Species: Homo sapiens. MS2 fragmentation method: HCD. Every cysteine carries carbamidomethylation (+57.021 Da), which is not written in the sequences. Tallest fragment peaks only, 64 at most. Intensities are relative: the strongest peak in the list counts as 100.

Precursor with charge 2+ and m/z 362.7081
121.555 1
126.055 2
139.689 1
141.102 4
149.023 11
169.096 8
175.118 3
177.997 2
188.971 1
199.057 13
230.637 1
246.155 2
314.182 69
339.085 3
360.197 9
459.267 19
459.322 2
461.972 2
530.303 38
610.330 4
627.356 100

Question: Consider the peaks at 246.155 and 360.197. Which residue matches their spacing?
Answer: The step is 114.042; asparagine (N) has residue mass 114.043 and matches it.

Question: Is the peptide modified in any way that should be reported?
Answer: None to report.

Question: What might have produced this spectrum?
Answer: PPAVNAR, 99%

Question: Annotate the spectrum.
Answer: y1 (175.118) | y2 (246.155) | y3 (360.197) | y4 (459.267) | y5 (530.303) | y6 (627.356) | y6^2 (314.182) | y6-NH3 (610.330) | int PA-CO (141.102) | int PA (169.096)

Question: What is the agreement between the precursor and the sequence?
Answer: theoretical_mz=362.7087; error=-1.6 ppm.

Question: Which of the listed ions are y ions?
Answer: y1, y2, y3, y4, y5 and y6.